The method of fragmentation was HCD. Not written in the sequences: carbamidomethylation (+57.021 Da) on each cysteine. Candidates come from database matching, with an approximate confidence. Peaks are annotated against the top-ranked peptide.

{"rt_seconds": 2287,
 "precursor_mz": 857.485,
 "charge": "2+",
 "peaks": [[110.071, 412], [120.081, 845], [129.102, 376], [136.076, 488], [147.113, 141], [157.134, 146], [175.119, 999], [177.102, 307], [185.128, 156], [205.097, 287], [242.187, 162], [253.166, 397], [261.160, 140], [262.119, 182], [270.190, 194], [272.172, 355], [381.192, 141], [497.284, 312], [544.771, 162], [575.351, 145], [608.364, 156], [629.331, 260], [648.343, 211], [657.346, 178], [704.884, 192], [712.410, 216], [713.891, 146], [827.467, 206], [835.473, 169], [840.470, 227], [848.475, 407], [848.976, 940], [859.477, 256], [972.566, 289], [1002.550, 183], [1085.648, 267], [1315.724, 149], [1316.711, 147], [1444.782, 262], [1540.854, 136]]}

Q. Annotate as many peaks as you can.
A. {"y1 +R": 175.119, "y5": 575.351, "y6 +H": 712.410, "y7 +F": 859.477, "y8 +L": 972.566, "y9 +I": 1085.648, "y11 +TE": 1315.724, "y12 +E": 1444.782, "b2 +LR": 270.190, "b5 +ETE": 629.331, "b8 +ILF": 1002.550, "b11^2 +HSS": 657.346, "b12^2 +L": 713.891, "b2-17": 253.166, "b11-18^2": 648.343, "b12-18^2": 704.884, "precursor-18^2": 848.475, "precursor-17^2": 848.976, "int(LF)": 261.160, "immonium H": 110.071, "immonium F": 120.081}

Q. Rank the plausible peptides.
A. LRETEILFHSSLLR
Match confidence: 99%
Other possibilities: -

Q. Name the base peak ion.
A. At m/z 175.119 the ion is y1, which denotes the last residue (R), charge 1+.

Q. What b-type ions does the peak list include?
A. b2, b5, b8, b11 and b12.

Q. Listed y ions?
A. y1, y5, y6, y7, y8, y9, y11 and y12.